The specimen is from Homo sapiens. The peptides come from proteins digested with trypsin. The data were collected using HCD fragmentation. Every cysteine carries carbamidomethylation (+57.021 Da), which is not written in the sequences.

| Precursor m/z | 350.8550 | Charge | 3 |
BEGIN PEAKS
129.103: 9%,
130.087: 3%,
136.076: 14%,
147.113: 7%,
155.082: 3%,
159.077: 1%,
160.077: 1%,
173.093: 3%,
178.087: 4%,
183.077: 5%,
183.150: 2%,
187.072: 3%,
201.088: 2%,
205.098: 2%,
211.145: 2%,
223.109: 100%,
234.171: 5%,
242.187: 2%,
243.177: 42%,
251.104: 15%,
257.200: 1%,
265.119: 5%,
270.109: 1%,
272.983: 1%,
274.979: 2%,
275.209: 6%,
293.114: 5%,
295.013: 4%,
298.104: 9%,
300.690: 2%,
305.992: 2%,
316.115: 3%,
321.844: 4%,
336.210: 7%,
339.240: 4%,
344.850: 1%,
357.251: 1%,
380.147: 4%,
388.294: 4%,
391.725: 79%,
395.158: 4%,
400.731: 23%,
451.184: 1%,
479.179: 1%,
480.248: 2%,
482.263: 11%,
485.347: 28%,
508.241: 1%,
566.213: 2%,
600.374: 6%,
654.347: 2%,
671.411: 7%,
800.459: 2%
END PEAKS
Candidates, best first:
1. SYEADPLKK (prob. 99%)
Modifications: none
Precursor error: +3.7 ppm
Explained intensity: 92%
Measured neutral mass: 1049.543 Da
Order taken from the database: none
Annotation: {"223.109": "a_2+", "391.725": "y_7-H2O++", "243.177": "y_4++", "485.347": "y_4+", "400.731": "y_7++", "251.104": "b_2+", "136.076": "Y immonium", "482.263": "y_8++", "298.104": "internal-EAD-H2O", "129.103": "y_1-H2O+", "147.113": "y_1+", "671.411": "y_6+", "336.210": "y_6++", "600.374": "y_5+", "275.209": "y_2+", "265.119": "internal-YE-CO", "293.114": "internal-YE", "183.077": "internal-EA-H2O", "321.844": "y_8+++", "380.147": "b_3+", "339.240": "internal-PLK", "388.294": "y_3+", "173.093": "internal-EA-CO", "316.115": "internal-EAD", "130.087": "y_1-NH3+", "187.072": "internal-AD", "300.690": "y_5++", "201.088": "internal-EA", "800.459": "y_7+", "242.187": "internal-LK", "183.150": "internal-PL-CO", "211.145": "internal-PL", "566.213": "b_5+", "257.200": "y_2-H2O+", "159.077": "internal-AD-CO", "479.179": "internal-YEAD", "344.850": "precursor-H2O+++", "451.184": "b_4+"}